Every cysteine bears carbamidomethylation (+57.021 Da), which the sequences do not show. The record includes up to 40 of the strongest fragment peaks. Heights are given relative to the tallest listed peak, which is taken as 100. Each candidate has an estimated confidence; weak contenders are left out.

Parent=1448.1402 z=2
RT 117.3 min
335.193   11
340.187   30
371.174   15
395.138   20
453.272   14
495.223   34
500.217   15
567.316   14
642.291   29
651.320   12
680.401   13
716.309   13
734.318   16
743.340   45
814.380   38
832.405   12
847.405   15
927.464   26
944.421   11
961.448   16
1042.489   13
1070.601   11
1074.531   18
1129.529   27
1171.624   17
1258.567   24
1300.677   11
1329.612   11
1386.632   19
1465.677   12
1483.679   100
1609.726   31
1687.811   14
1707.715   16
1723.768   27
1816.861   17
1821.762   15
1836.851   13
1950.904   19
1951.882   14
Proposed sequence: SFCPIELNINGS(ph)PGAESDLATFCTSK (0.99)
Mods: phosphorylation on S12 | Calculated mass: 2894.2504 Da | Mass error: +5.3 ppm | Cleavages seen: 18 of 25 | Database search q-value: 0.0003 | Organism: Homo sapiens | Measured neutral mass: 2894.266 Da | Residues the ladder does not order: S1-C3, P4-E6, G11-S12, T24-K26
Fragment ions:
335.193 → y3
340.187 → internal PIE
371.174 → internal CPI
395.138 → b3
453.272 → internal PIEL
495.223 → y4
500.217 → internal CPIE
567.316 → internal PIELN
642.291 → y5
680.401 → internal PIELNI
716.309 → b6-H2O
734.318 → b6
743.340 → y6
814.380 → y7
847.405 → b7
927.464 → y8
944.421 → b8-NH3
961.448 → b8
1042.489 → y9
1074.531 → b9
1129.529 → y10
1258.567 → y11
1329.612 → y12
1386.632 → y13
1465.677 → y14-H2O
1483.679 → y14
1609.726 → y16-H3PO4
1707.715 → y16
1723.768 → y17-H3PO4
1821.762 → y17
1836.851 → y18-H3PO4
1950.904 → y19-H3PO4

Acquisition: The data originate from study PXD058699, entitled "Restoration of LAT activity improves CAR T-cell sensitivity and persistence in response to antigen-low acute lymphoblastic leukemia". Sample species: Homo sapiens. The sample: strain: Jurkat (CD22BBz CAR clone) co-incubated with NALM6; material: cells; time: 15 min co-incubation; extract: phosphopeptides (TiO2 and Fe-NTA enrichment); fraction: high pH fraction 11. Protein cleavage by trypsin. Acquisition: HCD on Q Exactive HF-X.